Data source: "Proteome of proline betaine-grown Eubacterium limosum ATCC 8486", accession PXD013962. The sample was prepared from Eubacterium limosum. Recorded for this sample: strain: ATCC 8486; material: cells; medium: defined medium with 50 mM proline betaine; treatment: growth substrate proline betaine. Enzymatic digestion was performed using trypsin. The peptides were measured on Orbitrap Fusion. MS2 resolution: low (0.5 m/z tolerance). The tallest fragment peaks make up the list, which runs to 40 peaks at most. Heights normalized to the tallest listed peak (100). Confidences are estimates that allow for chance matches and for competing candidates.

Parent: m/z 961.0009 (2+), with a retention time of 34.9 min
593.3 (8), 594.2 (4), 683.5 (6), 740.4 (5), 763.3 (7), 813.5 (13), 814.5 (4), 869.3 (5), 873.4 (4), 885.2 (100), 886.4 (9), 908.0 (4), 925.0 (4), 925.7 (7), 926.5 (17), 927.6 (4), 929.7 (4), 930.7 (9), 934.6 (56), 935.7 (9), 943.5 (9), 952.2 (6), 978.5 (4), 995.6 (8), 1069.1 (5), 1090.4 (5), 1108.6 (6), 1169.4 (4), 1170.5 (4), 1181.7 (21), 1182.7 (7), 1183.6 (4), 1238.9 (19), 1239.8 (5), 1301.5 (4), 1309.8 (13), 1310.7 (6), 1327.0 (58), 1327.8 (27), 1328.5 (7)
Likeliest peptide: VYN(+0.98)FSAGPSALPVEVLEK
Estimated confidence: strong
Mods: deamidation on N3
Elemental formula: C89H137N19O28
Share of listed intensity explained: 29%
Cleavages seen: 5 of 17
Source protein: Phosphoserine aminotransferase (serC, A0AAC9W1M2)
Protein positions: 4-21
Residues the ladder does not order: V1-S5, P8-A10, P12-K18
Fragment annotation: b6+ 683.5, b7+ 740.4, y7+ 813.5, y7+ 13C 814.5, y8+ 926.5, y8+ 13C 927.6, prec-H2O++ 952.2, b10-NH3+ 978.5, b10+ 995.6, b11+ 1108.6, y11+ 1181.7, y11+ 13C 1182.7, y12+ 1238.9, y12+ 13C 1239.8, y13+ 1309.8, y13+ 13C 1310.7